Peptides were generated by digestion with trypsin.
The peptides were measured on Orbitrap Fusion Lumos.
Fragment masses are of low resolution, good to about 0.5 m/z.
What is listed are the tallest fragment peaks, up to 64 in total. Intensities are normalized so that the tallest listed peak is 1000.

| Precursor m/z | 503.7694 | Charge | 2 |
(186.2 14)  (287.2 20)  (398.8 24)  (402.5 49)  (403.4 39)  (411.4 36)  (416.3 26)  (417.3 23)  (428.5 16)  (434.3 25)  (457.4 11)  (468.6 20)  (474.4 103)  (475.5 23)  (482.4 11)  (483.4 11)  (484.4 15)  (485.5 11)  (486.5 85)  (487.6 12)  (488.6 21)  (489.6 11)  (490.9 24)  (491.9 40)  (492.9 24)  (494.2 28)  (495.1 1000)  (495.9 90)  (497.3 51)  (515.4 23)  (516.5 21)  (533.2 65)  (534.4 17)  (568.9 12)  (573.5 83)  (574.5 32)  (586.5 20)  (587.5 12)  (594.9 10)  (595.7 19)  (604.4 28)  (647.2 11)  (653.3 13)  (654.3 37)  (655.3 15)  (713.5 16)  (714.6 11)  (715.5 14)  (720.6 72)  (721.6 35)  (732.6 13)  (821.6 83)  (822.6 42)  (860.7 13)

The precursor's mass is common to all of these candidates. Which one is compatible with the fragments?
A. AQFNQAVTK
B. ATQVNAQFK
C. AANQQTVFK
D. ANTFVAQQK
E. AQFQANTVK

Option D: ANTFVAQQK. Compare the matched b and y ions: 2 for A, 5 for B, 4 for C, 14 for D and 3 for E.

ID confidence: 99%
Annotated peaks: 411.4 is y7 2+; 416.3 is b4-H2O; 434.3 is b4; 474.4 is y4; 475.5 is y4 M+1; 495.1 is precursor-H2O 2+; 515.4 is b5-H2O; 573.5 is y5; 574.5 is y5 M+1; 604.4 is b6; 720.6 is y6; 721.6 is y6 M+1; 821.6 is y7; 822.6 is y7 M+1